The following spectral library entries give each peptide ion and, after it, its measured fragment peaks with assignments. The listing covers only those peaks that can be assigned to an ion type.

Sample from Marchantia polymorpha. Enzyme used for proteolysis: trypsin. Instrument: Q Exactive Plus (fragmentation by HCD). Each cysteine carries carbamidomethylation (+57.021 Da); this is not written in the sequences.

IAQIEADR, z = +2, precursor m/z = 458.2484
101.071, 488 = Q immonium; 102.055, 64 = E immonium; 112.087, 45 = R-NH3 immonium; 157.133, 676 = a2; 158.092, 38 = y1-NH3; 175.119, 558 = y1; 185.128, 510 = b2; 200.102, 244 = int AQ; 214.155, 103 = int QI-CO; 236.610, 58 = y4-H2O 2+
242.150, 43 = int QI; 245.617, 33 = y4 2+; 290.146, 71 = y2; 313.186, 317 = b3; 344.154, 50 = y3-NH3; 357.182, 754 = y6-H2O 2+; 361.183, 401 = y3; 366.187, 48 = y6 2+; 472.216, 83 = y4-H2O; 490.225, 673 = y4
603.309, 1000 = y5; 713.361, 130 = y6-H2O; 714.339, 220 = y6-NH3; 731.368, 848 = y6; 802.403, 899 = y7
ID confidence: 99%

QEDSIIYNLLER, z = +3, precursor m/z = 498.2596
136.075, 1000 = Y immonium; 175.117, 304 = y1; 201.123, 99 = int SI; 278.112, 99 = int YN; 304.160, 191 = y2; 355.123, 91 = b3-H2O; 417.242, 373 = y3; 442.149, 104 = b4-H2O; 460.162, 114 = b4; 530.324, 297 = y4
555.234, 190 = b5-H2O; 627.340, 135 = y5-NH3; 644.372, 510 = y5; 668.316, 127 = b6-H2O; 686.326, 120 = b6; 790.401, 276 = y6-NH3; 807.431, 404 = y6
ID confidence: 99%

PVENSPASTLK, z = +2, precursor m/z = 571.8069
102.055, 93 = E immonium; 129.102, 235 = y1-H2O; 130.086, 117 = y1-NH3; 147.112, 213 = y1; 157.097, 31 = int SP-CO; 159.076, 39 = int AS; 169.133, 1000 = a2; 185.093, 37 = int SP; 197.128, 417 = b2; 244.092, 32 = int EN
260.197, 71 = y2; 326.168, 108 = b3; 361.243, 41 = y3; 448.277, 48 = y4; 616.366, 202 = y6; 703.398, 124 = y7; 817.441, 196 = y8; 928.469, 104 = y9-H2O; 929.450, 48 = y9-NH3; 946.481, 553 = y9
1045.552, 202 = y10
ID confidence: 99%